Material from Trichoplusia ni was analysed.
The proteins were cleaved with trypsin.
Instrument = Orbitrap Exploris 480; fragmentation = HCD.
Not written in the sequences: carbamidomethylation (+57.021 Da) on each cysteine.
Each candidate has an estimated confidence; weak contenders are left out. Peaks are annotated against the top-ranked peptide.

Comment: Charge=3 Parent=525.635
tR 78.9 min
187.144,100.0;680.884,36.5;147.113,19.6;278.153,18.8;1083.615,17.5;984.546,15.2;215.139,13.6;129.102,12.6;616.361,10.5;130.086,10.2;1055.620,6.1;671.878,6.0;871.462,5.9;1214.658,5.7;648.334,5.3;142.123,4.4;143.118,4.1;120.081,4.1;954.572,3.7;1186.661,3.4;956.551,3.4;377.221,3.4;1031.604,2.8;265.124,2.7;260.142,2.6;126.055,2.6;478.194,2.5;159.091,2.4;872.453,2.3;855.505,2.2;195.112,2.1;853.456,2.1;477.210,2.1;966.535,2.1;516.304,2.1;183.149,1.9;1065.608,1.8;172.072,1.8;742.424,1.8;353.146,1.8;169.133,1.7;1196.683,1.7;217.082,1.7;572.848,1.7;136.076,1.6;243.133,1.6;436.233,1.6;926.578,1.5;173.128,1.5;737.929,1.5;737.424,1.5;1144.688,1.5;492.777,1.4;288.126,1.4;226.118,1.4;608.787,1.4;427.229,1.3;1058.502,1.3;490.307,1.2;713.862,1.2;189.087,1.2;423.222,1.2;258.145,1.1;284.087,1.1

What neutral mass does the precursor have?
From (m/z − 1.00728) × 3 we get 1573.883 Da.

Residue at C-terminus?
K, lysine.

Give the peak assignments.
129.102 is y1-H2O | 130.086 is y1-NH3 | 147.113 is y1 | 187.144 is a2 | 189.087 is internal-ES-CO | 215.139 is b2 | 217.082 is internal-ES | 243.133 is internal-IE | 260.142 is y2-H2O | 278.153 is y2 | 377.221 is y3 | 490.307 is y4 | 516.304 is y9++ | 572.848 is y10++ | 616.361 is y11++ | 671.878 is y12-H2O++ | 680.884 is y12++ | 737.424 is y13++ | 737.929 is y13++ M+1 | 1031.604 is y9 | 1144.688 is y10

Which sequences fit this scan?
TIESINSRLALVMK
Chance of being right: 99%

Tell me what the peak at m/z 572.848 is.
The peak at m/z 572.848 is y10++: the last 10 residues (INSRLALVMK), charge 2+.

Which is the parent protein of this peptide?
Large ribosomal subunit protein eL30 (LOC113492671, A0A7E5VCP5), residues 10 to 23.